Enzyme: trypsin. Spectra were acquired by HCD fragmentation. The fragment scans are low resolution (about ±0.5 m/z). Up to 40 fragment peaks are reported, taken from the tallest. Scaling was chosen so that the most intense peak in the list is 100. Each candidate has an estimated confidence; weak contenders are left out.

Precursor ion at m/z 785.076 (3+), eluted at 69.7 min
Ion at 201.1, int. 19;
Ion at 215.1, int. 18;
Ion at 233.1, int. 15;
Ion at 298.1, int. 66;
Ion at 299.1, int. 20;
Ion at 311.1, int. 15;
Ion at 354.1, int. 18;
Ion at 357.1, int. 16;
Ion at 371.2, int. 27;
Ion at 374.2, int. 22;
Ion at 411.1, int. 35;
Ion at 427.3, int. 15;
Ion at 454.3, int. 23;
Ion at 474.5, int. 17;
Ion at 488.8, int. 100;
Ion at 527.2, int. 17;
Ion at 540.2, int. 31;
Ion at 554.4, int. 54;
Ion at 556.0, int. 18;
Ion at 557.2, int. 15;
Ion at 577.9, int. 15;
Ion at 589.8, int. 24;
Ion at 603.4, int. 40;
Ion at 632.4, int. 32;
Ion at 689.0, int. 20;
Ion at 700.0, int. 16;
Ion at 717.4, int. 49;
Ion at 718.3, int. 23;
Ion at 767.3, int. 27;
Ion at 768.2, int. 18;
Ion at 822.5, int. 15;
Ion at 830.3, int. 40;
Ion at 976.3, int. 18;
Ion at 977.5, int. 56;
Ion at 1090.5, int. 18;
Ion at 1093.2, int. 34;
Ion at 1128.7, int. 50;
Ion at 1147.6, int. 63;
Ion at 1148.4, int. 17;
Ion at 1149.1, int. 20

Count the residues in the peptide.
It contains 21 residues.

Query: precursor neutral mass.
Computed: 2352.206 Da. Method: (m/z − 1.00728) × 3.

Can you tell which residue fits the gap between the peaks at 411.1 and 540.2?
Difference 129.1, in line with glutamate (E) (residue mass 129.0).

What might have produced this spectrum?
PAEIEGIEHMVGLFINTMPVR
Estimated probability: 99%
Not ruled out: none close

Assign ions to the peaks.
298.1 -> b3, 354.1 -> y3-17, 371.2 -> y3, 411.1 -> b4, 488.8 -> b9^2, 540.2 -> b5, 554.4 -> b10^2, 603.4 -> y5, 632.4 -> b12^2, 689.0 -> b13^2, 717.4 -> y6, 718.3 -> y6 isotope, 822.5 -> y14^2, 830.3 -> y7, 977.5 -> y8, 1090.5 -> y9, 1093.2 -> y19^2, 1128.7 -> y20^2, 1147.6 -> y10, 1148.4 -> y10 isotope

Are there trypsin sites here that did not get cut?
Missed cleavages: none.

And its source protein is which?
Plipastatin synthase subunit D (ppsD, P94459), residues 282 to 302.

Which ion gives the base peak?
At m/z 488.8: b9^2, corresponding to the first 9 residues (PAEIEGIEH), charge 2+.

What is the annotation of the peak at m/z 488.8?
The ion b9^2 accounts for m/z 488.8: the first 9 residues (PAEIEGIEH), charge 2+.